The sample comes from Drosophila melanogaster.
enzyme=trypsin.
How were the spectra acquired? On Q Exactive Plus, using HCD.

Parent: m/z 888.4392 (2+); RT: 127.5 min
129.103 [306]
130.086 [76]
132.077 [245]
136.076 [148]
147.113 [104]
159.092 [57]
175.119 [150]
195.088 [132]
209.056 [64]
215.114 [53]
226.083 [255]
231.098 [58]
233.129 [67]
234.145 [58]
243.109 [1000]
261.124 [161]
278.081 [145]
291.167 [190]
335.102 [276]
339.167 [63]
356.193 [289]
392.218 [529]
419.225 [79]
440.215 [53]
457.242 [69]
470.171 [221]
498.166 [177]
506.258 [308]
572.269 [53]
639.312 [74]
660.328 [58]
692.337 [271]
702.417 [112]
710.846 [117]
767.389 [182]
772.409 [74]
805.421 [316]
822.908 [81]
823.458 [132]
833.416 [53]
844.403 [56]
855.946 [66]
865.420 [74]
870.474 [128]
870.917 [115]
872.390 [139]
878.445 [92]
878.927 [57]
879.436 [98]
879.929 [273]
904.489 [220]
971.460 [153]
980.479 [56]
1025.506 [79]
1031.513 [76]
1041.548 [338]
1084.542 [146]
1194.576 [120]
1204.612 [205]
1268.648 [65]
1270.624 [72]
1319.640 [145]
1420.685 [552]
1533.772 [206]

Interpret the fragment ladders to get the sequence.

The precursor at m/z 888.4392, charge 2+, has a neutral mass of 1774.864 Da.

y ions: C-terminus first, starting mass water plus a proton (19.018):
y1 147.113: +128.095 = K
y2 234.145: +87.032 = S
y3 291.167: +57.022 = G
y4 419.225: +128.058 = Q
y5 506.258: +87.033 = S
y6 692.337: +186.079 = W
y7 805.421: +113.084 = L/I
y8 904.489: +99.068 = V
y9 1041.548: +137.059 = H
y10 1204.612: +163.064 = Y
y11 1319.640: +115.028 = D
y12 1420.685: +101.045 = T
y13 1533.772: +113.087 = L/I
From: last y ion; to: whole peptide (MH+); difference: 242.10 = possibly N + Q (order not shown)

b ladder (N-terminus first), start = proton (1.007):
b2 243.109: +242.102 = possibly N + Q (order not shown)
b3 356.193: +113.084 = L/I
b4 457.242: +101.049 = T
b5 572.269: +115.027 = D
b7 872.390: +300.121 = possibly H + Y, or N + W (order not shown)
b8 971.460: +99.070 = V
b9 1084.542: +113.082 = L/I
b10 1270.624: +186.082 = W

Sequence with mass gaps: {242.102}LTDYHVLWSQGSK. Mass does not tell L from I, so L stands for either.

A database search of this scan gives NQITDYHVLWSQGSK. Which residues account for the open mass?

NQ weighs 242.102, for the gap of 242.102.
The whole peptide comes to 1774.864 Da, against 1774.864 measured.

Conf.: 0.99
Ion assignments: 129.103 -> y1-H2O | 130.086 -> y1-NH3 | 136.076 -> imm(Y) | 147.113 -> y1 | 159.092 -> imm(W) | 215.114 -> a2 | 226.083 -> b2-NH3 | 234.145 -> y2 | 243.109 -> b2 | 291.167 -> y3 | 339.167 -> b3-NH3 | 356.193 -> b3 | 419.225 -> y4 | 440.215 -> b4-NH3 | 457.242 -> b4 | 506.258 -> y5 | 572.269 -> b5 | 660.328 -> y11²⁺ | 692.337 -> y6 | 710.846 -> y12²⁺ | 767.389 -> y13²⁺ | 805.421 -> y7 | 822.908 -> y14-NH3²⁺ | 872.390 -> b7 | 879.436 -> precursor-H2O²⁺ | 879.929 -> precursor-NH3²⁺ | 904.489 -> y8 | 971.460 -> b8 | 1041.548 -> y9 | 1084.542 -> b9 | 1204.612 -> y10 | 1270.624 -> b10 | 1319.640 -> y11 | 1420.685 -> y12 | 1533.772 -> y13